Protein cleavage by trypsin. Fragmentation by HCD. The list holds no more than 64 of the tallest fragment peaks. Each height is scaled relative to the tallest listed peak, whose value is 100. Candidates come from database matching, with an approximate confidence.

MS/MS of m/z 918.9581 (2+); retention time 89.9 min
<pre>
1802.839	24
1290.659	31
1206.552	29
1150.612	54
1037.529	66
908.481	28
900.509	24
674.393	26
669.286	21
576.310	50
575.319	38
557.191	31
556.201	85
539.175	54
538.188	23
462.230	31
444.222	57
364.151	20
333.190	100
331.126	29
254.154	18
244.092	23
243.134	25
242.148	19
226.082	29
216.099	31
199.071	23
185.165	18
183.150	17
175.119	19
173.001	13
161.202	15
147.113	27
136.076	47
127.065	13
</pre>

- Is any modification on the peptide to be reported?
  The answer is no.

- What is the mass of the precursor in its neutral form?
  1835.902 Da, calculated as (m/z − 1.00728) × 2.

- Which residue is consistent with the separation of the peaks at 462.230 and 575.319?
  Here the gap is 113.089, a match for leucine or isoleucine (L/I) with its residue mass of 113.084.

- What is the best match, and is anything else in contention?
  ENTNDLIESFVLEWK (high)

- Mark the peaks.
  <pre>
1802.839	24 ?
1290.659	31 ?
1206.552	29 ?
1150.612	54 y9+
1037.529	66 y8+
908.481	28 y7+
900.509	24 ?
674.393	26 y5+
669.286	21 b6-H2O+
576.310	50 ?
575.319	38 y4+
557.191	31 b5-NH3+
556.201	85 b5-H2O+
539.175	54 ?
538.188	23 ?
462.230	31 y3+
444.222	57 y3-H2O+
364.151	20 internal-ESF
333.190	100 y2+
331.126	29 internal-TND
254.154	18 ?
244.092	23 b2+
243.134	25 internal-IE
242.148	19 ?
226.082	29 b2-H2O+
216.099	31 a2+
199.071	23 ?
185.165	18 ?
183.150	17 ?
175.119	19 ?
173.001	13 ?
161.202	15 ?
147.113	27 y1+
136.076	47 ?
127.065	13 ?
</pre>

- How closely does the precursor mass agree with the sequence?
  That is an error of +4.1 ppm, since the calculated m/z is 918.9543.

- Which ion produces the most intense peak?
  Peak m/z 333.190 -> y2+: the last 2 residues (WK), charge 1+.

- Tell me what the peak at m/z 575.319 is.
  The identity of the m/z 575.319 peak is y4+: the last 4 residues (LEWK), charge 1+.

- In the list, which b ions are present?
  b2.